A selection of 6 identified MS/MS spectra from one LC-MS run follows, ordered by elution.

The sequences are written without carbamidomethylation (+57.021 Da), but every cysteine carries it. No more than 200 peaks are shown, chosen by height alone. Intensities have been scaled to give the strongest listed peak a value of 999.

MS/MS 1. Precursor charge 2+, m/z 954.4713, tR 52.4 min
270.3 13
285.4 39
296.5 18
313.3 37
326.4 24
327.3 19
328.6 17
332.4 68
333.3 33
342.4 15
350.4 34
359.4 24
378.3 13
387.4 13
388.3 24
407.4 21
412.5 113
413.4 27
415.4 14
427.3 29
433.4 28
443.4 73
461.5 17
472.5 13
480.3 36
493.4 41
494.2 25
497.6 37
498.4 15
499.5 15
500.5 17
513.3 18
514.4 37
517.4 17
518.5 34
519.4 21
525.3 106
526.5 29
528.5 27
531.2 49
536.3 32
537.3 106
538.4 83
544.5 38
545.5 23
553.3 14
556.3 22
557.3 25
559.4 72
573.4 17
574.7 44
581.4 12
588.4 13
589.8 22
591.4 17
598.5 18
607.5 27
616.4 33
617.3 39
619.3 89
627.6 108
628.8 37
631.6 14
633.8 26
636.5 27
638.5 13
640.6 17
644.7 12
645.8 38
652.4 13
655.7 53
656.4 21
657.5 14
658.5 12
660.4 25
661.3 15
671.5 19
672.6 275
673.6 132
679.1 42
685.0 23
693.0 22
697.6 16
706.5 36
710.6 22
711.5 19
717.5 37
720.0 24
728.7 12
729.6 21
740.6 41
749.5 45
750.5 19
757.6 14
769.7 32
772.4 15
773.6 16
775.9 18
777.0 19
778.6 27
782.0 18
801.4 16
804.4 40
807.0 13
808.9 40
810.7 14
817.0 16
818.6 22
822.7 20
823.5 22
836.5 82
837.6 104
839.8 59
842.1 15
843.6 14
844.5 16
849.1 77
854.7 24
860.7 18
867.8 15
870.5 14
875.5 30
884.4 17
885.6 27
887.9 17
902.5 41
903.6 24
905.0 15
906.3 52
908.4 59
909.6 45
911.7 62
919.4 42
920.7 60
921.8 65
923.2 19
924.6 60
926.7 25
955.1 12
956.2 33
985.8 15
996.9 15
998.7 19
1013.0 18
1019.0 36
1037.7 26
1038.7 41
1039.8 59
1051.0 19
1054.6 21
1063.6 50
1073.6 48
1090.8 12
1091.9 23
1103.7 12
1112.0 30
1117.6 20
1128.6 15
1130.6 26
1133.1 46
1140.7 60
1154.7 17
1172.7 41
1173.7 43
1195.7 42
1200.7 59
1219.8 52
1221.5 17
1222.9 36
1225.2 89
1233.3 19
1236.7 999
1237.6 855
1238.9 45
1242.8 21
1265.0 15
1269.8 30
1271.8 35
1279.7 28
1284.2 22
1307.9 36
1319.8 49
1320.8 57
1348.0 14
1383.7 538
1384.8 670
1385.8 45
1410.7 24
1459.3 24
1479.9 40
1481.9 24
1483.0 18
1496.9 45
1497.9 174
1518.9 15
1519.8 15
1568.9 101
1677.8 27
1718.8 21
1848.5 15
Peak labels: y11+ (1236.7), y11+ isotope (1237.6), y12+ (1383.7), b6+ (672.6), b6+ isotope (673.6), b4+ (412.5), b5+ (525.3), y4+ (537.3), y7+ (836.5), y13+ (1496.9), y9+ (1038.7), a3+ (313.3), b4+ isotope (413.4), y15-H2O+ (1677.8)
Candidate: LVQAIFPTSDPTTM(+15.99)QDK (90%)
PTMs: oxidation on M14
Monoisotopic mass: 1906.9346 Da
Precursor mass error: -3.4 ppm
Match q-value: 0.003
From protein: histone acetyltransferase (nej, M9MS40)
Residues: 965-981

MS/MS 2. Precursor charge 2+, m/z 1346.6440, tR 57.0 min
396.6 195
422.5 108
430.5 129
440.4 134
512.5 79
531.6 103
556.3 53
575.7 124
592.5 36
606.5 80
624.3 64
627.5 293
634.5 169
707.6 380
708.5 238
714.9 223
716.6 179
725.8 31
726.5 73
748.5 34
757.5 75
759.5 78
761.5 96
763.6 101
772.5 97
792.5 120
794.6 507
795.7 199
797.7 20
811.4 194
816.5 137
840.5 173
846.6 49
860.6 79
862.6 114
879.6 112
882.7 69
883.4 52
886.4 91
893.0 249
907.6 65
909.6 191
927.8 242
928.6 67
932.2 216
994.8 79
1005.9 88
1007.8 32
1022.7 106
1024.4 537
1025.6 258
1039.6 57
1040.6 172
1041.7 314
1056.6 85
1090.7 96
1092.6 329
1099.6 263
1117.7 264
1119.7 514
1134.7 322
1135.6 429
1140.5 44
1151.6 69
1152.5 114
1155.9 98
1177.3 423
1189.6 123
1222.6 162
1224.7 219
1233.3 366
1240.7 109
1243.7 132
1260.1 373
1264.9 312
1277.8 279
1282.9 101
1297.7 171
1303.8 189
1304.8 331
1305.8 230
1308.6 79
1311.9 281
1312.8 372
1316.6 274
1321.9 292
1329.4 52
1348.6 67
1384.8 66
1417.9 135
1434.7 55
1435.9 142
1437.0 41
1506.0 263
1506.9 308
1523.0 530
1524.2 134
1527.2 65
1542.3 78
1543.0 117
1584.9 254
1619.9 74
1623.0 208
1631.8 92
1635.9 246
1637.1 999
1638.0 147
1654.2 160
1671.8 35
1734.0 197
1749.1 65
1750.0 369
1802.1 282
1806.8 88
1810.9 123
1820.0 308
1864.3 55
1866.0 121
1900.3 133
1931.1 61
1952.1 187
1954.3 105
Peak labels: y7+ (794.6), y6+ (707.6), y10-NH3+ (1134.7), y11+ (1264.9), y12+ (1321.9), y15+ (1635.9), b9-NH3+ (927.8), y17++ (932.2), y7+ isotope (795.7), y8+ (909.6), y12-H2O+ (1303.8), b10-NH3+ (1040.6), y13-NH3+ (1417.9), b4-NH3+ (440.4), b12-H2O+ (1240.7), y24++ (1282.9), y14++ (761.5), y5+ (606.5), b7-NH3+ (726.5), y10+ (1151.6), b9-NH3+ isotope (928.6), y16+ (1749.1), b10-H2O+ (1039.6)
Candidate: QNLTANTSNINSLGLQNDSTWSTGR (99%)
PTMs: none
Monoisotopic mass: 2691.2848 Da
Precursor mass error: -4.2 ppm
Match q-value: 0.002
From protein: Protein Gawky (gw, Q8SY33)
Residues: 900-924

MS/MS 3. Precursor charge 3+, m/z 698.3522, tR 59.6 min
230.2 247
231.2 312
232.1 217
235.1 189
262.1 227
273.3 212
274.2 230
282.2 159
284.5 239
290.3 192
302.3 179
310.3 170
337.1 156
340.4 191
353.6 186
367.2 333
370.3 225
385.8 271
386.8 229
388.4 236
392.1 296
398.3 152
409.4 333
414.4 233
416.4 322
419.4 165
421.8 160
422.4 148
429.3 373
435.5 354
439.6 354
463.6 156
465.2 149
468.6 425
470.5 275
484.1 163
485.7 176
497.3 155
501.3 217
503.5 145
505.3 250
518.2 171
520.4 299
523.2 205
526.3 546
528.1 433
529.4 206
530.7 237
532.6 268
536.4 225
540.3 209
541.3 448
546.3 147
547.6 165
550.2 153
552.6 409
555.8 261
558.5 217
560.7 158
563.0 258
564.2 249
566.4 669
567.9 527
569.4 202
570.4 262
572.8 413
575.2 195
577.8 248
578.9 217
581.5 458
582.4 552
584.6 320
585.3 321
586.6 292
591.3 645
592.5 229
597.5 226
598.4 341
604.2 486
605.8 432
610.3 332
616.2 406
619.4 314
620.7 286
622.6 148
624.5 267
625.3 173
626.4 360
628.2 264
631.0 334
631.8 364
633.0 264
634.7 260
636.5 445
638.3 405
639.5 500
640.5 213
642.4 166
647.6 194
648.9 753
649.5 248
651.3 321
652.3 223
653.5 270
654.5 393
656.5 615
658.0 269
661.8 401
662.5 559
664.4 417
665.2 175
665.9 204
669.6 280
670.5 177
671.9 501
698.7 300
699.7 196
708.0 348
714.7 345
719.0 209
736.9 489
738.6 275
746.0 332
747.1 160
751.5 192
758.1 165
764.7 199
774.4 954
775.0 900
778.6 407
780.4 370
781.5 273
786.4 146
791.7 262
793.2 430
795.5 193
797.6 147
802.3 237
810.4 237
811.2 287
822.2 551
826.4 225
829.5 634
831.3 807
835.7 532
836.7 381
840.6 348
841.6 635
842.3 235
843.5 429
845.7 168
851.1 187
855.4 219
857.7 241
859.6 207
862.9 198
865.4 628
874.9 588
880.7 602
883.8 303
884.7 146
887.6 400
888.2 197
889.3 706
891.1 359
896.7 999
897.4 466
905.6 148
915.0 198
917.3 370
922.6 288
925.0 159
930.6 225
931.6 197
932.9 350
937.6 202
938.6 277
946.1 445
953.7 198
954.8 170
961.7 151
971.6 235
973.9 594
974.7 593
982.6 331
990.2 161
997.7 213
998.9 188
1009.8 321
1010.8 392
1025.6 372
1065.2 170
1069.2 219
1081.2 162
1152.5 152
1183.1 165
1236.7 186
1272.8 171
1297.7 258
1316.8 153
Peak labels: y19++ (896.7), y7+ (778.6), y14++ (654.5), b16++ (708.0), b2+ (231.2), y9+ (922.6), b11+ (971.6), b17++ (751.5), y13+ (1236.7), b8+ (786.4)
Candidate: TEALENGAAGGLSSGVSQFGLK (90%)
PTMs: none
Monoisotopic mass: 2092.0437 Da
Precursor mass error: -4.2 ppm
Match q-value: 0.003
From protein: Brahma associated protein 155 kDa (mor, Q9VF03)
Residues: 611-632

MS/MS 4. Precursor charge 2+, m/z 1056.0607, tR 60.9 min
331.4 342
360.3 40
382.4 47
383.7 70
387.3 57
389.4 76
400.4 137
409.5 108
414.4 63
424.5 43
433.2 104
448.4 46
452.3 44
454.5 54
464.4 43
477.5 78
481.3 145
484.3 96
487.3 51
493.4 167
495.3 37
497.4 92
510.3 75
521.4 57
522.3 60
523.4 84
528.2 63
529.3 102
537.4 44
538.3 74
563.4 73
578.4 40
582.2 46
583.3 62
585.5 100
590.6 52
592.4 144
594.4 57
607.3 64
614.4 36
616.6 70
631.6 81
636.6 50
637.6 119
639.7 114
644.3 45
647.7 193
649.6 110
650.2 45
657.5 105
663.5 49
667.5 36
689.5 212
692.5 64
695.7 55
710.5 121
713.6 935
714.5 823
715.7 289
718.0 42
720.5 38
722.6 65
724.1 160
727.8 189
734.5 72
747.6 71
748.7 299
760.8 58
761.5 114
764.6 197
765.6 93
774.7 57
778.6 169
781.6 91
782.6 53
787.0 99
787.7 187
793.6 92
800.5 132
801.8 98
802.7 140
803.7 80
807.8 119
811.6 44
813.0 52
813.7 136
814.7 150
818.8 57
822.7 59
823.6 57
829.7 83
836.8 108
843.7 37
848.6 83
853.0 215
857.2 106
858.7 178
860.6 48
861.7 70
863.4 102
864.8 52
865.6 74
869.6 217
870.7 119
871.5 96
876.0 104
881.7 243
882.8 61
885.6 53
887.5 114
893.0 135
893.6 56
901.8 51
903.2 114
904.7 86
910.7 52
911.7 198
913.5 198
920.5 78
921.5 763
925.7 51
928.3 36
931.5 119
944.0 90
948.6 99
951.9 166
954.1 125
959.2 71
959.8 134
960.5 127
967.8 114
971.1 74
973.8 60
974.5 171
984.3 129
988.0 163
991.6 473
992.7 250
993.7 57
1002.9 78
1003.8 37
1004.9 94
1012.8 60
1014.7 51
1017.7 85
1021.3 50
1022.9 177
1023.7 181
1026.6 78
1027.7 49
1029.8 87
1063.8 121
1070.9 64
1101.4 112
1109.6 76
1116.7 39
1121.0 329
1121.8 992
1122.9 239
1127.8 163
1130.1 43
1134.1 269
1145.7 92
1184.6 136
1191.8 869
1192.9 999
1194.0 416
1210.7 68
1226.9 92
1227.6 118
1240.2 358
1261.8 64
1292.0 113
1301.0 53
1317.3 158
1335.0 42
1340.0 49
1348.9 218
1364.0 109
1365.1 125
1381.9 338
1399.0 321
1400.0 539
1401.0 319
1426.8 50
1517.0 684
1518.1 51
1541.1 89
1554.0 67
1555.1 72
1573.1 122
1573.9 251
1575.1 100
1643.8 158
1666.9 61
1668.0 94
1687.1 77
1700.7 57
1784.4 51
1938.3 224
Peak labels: y7+ (713.6), y13+ (1191.8), b12+ (991.6), y3+ (331.4), y12+ (1121.0), b17+ (1399.0), b12+ isotope (992.7), y9+ (869.6), b9+ (764.6), b14-H2O+ (1127.8), y18+ (1573.1), y11+ (1063.8), y9+ isotope (870.7), b9+ isotope (765.6), a10+ (793.6), b14+ (1145.7), y18-H2O+ (1555.1), y6+ (616.6), b12-H2O+ (973.8), b6-H2O+ (521.4), b7-H2O+ (578.4)
Candidate: GDVGPIGPAGVAGPPGVPGIDGVR (90%)
PTMs: none
Monoisotopic mass: 2110.1171 Da
Precursor mass error: -4.9 ppm
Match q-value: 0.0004

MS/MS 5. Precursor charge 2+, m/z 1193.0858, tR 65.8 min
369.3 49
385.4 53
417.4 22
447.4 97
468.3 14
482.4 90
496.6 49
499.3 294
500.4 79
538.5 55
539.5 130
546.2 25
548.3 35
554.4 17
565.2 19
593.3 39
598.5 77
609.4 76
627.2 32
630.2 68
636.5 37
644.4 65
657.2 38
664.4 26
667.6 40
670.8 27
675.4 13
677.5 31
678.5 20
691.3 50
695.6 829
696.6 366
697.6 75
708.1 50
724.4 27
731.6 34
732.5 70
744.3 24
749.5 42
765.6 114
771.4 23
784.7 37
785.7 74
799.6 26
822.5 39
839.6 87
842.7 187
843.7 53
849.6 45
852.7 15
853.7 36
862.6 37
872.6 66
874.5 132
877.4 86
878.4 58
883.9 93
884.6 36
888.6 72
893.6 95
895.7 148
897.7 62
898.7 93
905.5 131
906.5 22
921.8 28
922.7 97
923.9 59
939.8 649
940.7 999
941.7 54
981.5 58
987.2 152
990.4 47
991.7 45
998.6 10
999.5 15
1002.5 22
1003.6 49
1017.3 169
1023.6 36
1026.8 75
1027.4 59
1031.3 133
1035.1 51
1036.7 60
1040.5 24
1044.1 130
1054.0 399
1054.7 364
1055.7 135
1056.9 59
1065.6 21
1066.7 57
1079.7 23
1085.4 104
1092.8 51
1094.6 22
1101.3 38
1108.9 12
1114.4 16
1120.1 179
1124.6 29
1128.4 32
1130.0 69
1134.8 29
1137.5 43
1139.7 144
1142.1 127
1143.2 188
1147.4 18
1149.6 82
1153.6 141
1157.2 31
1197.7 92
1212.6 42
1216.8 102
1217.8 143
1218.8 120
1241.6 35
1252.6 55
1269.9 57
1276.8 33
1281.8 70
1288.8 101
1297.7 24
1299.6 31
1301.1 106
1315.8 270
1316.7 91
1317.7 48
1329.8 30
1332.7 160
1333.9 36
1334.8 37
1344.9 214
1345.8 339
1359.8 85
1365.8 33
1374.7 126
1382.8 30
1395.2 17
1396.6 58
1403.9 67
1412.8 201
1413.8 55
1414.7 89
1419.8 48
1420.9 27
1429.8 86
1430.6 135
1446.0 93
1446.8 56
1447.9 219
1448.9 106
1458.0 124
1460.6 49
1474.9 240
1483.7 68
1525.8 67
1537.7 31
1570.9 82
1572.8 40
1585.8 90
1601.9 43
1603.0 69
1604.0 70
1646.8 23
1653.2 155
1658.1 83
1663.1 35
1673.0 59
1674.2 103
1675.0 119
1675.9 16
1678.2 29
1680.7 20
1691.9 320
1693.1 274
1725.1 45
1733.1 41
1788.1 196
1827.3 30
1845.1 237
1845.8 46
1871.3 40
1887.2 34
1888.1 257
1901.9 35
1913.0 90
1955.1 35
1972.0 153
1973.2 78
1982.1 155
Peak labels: y6+ (695.6), y8+ (939.8), y9+ (1054.0), y6+ isotope (696.6), y4+ (499.3), b11-NH3+ (1315.8), y11+ (1344.9), b15+ (1788.1), y7+ (842.7), b11+ (1332.7), y17+ (1972.0), b8-NH3+ (895.7), y10+ (1216.8), y8-NH3+ or y16++ (922.7), b11-NH3+ isotope (1316.7), y4-NH3+ (482.4), b12-NH3+ (1429.8), y4+ isotope (500.4), y5+ (598.5), b13-H2O+ (1525.8), y3+ (385.4), y7+ isotope (843.7), y13+ (1601.9), b9-H2O+ (1023.6), a8+ (884.6), y17-NH3+ (1955.1), b16+ (1887.2), y8-H2O+ (921.8)
Candidate: IWNQGNAQEQYNPFPVNPLR (99%)
PTMs: none
Monoisotopic mass: 2384.1662 Da
Precursor mass error: -3.8 ppm
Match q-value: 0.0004
From protein: YLP motif-containing protein 1 (ZAP3, M9NGY4)
Residues: 1469-1488

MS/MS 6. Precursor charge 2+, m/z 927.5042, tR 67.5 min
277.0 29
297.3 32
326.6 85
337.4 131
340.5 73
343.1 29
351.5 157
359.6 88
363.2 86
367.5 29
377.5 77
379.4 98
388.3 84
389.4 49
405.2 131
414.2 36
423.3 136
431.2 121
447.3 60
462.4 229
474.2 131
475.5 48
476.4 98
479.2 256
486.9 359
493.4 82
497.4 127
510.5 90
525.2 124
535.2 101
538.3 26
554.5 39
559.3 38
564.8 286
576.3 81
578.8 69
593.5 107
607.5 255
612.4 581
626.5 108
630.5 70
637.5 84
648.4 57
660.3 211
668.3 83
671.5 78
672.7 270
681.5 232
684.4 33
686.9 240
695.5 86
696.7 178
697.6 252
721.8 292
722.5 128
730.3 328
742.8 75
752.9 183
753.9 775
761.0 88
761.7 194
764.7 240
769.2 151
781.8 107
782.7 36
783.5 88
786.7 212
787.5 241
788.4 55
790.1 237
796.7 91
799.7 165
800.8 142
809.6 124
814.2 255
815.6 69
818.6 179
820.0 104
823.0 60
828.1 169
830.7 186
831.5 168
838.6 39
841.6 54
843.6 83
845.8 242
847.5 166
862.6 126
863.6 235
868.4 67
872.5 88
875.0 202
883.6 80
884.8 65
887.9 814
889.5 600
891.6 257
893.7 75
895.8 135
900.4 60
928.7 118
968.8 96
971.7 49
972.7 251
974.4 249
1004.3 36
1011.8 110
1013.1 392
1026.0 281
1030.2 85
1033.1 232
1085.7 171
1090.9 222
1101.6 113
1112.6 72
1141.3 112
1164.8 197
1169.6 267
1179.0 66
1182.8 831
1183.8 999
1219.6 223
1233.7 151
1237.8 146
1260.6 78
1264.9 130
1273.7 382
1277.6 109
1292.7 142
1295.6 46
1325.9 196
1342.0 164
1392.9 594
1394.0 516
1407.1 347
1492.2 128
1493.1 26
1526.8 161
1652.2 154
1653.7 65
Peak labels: y11+ (1182.8), y13+ (1392.9), y13+ isotope (1394.0), b6+ (672.7), b4+ (462.4), y7+ (761.7), y10+ (1085.7), y3+ (363.2), b8+ (883.6), y6-H2O+ (630.5), y6+ (648.4), y9+ (971.7), b5+ (559.3)
Candidate: FEGKPIPNPLLGLDSTR (98%)
PTMs: none
Monoisotopic mass: 1853.0047 Da
Precursor mass error: -5.8 ppm
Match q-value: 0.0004
From protein: BerH2-scFv-hpRNase (B0AZK4)
Residues: 416-432

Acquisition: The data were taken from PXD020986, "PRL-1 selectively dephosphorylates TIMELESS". The sample originates from Drosophila melanogaster. Experimental condition: strain: S2; material: cells, immunoprecipitated gel band. Cleavage enzyme: trypsin. For these measurements the instrument was LTQ Orbitrap Elite and fragmentation was done by CID. Fragment m/z values are accurate only to about 0.5.